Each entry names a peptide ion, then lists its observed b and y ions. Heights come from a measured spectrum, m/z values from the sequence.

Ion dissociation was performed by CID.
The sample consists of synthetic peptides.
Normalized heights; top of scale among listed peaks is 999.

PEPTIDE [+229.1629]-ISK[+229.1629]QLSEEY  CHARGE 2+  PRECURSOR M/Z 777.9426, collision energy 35
343.254 60 b(1)
430.286 20 b(2)
458.305 140 b(4)^2
514.847 220 b(5)^2
558.363 190 b(6)^2
622.884 390 b(7)^2
687.406 999 b(8)^2
787.544 20 b(3)
915.603 40 b(4)
1028.687 30 b(5)
1115.719 20 b(6)
1125.599 30 y(7)
1212.631 160 y(8)
1244.761 20 b(7)

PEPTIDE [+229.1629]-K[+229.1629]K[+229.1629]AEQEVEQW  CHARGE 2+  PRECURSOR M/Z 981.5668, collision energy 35
587.428 80 b(1)
636.916 170 b(5)^2
688.356 80 y(9)^2
701.437 809 b(6)^2
750.971 430 b(7)^2
815.493 999 b(8)^2
818.368 20 y(6)
879.522 959 b(9)^2
944.686 70 b(2)
1015.723 50 b(3)
1144.766 150 b(4)
1272.824 40 b(5)
1375.706 60 y(9)
1401.867 70 b(6)
1500.935 50 b(7)
1629.978 70 b(8)

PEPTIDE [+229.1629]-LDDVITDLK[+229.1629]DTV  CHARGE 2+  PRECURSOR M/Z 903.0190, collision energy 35
343.254 50 b(1)
458.281 160 b(2)
573.308 410 b(3)
672.377 120 b(4)
691.419 60 y(4)
736.442 150 b(9)^2
785.461 180 b(5)
793.956 999 b(10)^2
804.503 350 y(5)
844.480 200 b(11)^2
886.508 110 b(6)
919.530 40 y(6)
1001.535 320 b(7)
1020.577 130 y(7)
1114.619 30 b(8)
1133.661 120 y(8)
1232.730 300 y(9)
1347.757 150 y(10)
1462.784 50 y(11)

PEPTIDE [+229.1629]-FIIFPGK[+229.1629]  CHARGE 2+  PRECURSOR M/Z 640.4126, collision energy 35
376.276 140 y(1)
377.239 400 b(1)
433.297 50 y(2)
490.323 519 b(2)
530.350 999 y(3)
603.407 649 b(3)
677.418 629 y(4)
750.475 579 b(4)
790.502 440 y(5)
903.586 290 y(6)
904.549 190 b(6)

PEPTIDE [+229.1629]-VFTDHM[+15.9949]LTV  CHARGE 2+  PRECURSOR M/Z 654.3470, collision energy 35
415.224 210 b(5)^2
479.253 60 y(4)
488.742 999 b(6)^2
490.231 20 y(8)^2
545.284 649 b(7)^2
577.355 50 b(3)
595.807 509 b(8)^2
616.312 50 y(5)
692.382 140 b(4)
829.441 150 b(5)
976.476 30 b(6)

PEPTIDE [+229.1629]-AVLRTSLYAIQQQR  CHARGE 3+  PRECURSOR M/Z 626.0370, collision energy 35
301.207 100 b(1)
303.178 50 y(2)
335.234 250 b(4)^2
372.212 100 y(6)^2
385.758 50 b(5)^2
400.276 150 b(2)
429.274 150 b(6)^2
431.236 150 y(3)
453.743 100 y(7)^2
485.816 150 b(7)^2
513.360 200 b(3)
553.801 100 y(9)^2
559.295 450 y(4)
567.348 500 b(8)^2
602.866 999 b(9)^2
604.325 500 y(10)^2
659.408 649 b(10)^2
669.461 50 b(4)
672.379 350 y(5)
723.438 999 b(11)^2
738.918 100 y(12)^2
743.416 500 y(6)
787.467 450 b(12)^2
788.452 350 y(13)^2
851.496 400 b(13)^2
906.479 400 y(7)
1019.563 100 y(8)
1106.595 100 y(9)
1204.725 100 b(9)
1207.643 100 y(10)
1317.809 50 b(10)

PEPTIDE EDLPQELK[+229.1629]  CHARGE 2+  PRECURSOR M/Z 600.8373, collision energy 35
245.077 30 b(2)
358.161 30 b(3)
376.276 360 y(1)
422.260 999 y(5)^2
478.803 130 y(6)^2
489.360 180 y(2)
536.316 20 y(7)^2
583.272 50 b(5)
618.402 90 y(3)
712.315 50 b(6)
746.461 20 y(4)
825.399 110 b(7)
843.514 160 y(5)

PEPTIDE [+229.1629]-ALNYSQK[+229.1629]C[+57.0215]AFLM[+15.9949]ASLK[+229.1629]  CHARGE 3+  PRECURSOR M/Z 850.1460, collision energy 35
376.276 400 y(1)
576.392 400 y(3)
632.377 200 b(7)^2
647.429 400 y(4)
712.392 200 b(8)^2
747.911 400 b(9)^2
794.464 200 y(5)
821.445 400 b(10)^2
821.975 799 y(10)^2
877.987 999 b(11)^2
987.023 400 b(13)^2

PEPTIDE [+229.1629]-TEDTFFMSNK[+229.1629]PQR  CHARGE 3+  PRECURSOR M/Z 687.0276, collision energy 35
303.178 29 y(2)
331.218 43 b(1)
379.248 43 y(4)^2
400.230 203 y(3)
436.269 14 y(5)^2
460.260 101 b(2)
479.785 58 y(6)^2
545.305 87 y(7)^2
575.287 739 b(3)
618.840 145 y(8)^2
676.335 101 b(4)
742.898 999 y(10)^2
757.488 43 y(4)
800.411 232 y(11)^2
823.404 232 b(5)
830.426 507 b(10)^2
864.932 174 y(12)^2
871.531 58 y(5)
942.982 565 b(12)^2
958.563 116 y(6)
970.472 188 b(6)
1089.604 58 y(7)
1101.512 43 b(7)
1236.672 29 y(8)
1302.587 14 b(9)

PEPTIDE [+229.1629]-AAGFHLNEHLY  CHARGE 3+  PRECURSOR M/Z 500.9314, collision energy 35
182.081 60 y(1)
295.165 130 y(2)
357.200 240 b(5)^2
372.244 20 b(2)
413.742 50 b(6)^2
429.266 20 b(3)
432.224 30 y(3)
463.230 130 y(7)^2
470.764 80 b(7)^2
535.285 260 b(8)^2
536.764 20 y(8)^2
561.267 20 y(4)
576.334 160 b(4)
600.793 30 y(10)^2
603.815 999 b(9)^2
660.357 120 b(10)^2
675.310 70 y(5)
713.393 20 b(5)
788.394 100 y(6)
826.477 10 b(6)
1069.563 20 b(8)

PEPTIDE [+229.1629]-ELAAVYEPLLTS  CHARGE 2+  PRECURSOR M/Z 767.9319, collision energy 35
530.318 347 y(5)
543.334 20 b(3)
614.371 61 b(4)
659.361 204 y(6)
713.440 285 b(5)
822.424 143 y(7)
876.503 265 b(6)
921.493 41 y(8)
1005.545 999 b(7)
1215.682 143 b(9)
1328.766 61 b(10)

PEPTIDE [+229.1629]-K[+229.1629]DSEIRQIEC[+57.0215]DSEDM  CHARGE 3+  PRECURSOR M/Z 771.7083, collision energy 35
265.085 62 y(2)
351.731 624 b(2)^2
459.768 250 b(4)^2
587.428 62 b(1)
594.361 187 b(6)^2
658.390 187 b(7)^2
698.298 125 y(11)^2
702.455 250 b(2)
714.932 375 b(8)^2
756.217 187 y(6)
762.819 62 y(12)^2
779.454 312 b(9)^2
859.469 125 b(10)^2
916.982 812 b(11)^2
918.530 250 b(4)
960.498 375 b(12)^2
1025.020 999 b(13)^2
1082.533 937 b(14)^2
1395.588 62 y(11)
1611.662 125 y(13)

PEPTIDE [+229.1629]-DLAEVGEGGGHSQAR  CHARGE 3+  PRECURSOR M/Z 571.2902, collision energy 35
175.119 30 y(1)
246.156 50 y(2)
299.656 140 y(5)^2
328.167 70 y(6)^2
345.197 40 b(1)
356.678 160 y(7)^2
374.215 90 y(3)
385.189 639 y(8)^2
449.710 120 y(9)^2
458.281 110 b(2)
461.247 460 y(4)
478.221 290 y(10)^2
527.755 260 y(11)^2
529.318 190 b(3)
592.276 20 y(12)^2
598.306 160 y(5)
626.312 270 b(11)^2
627.795 40 y(13)^2
655.327 170 y(6)
658.361 999 b(4)
669.828 80 b(12)^2
684.337 50 y(14)^2
712.349 200 y(7)
733.857 100 b(13)^2
757.429 400 b(5)
769.370 689 y(8)
814.451 250 b(6)
898.413 90 y(9)
943.493 210 b(7)
955.434 220 y(10)
1000.515 40 b(8)
1054.502 10 y(11)
1057.536 40 b(9)
1114.558 70 b(10)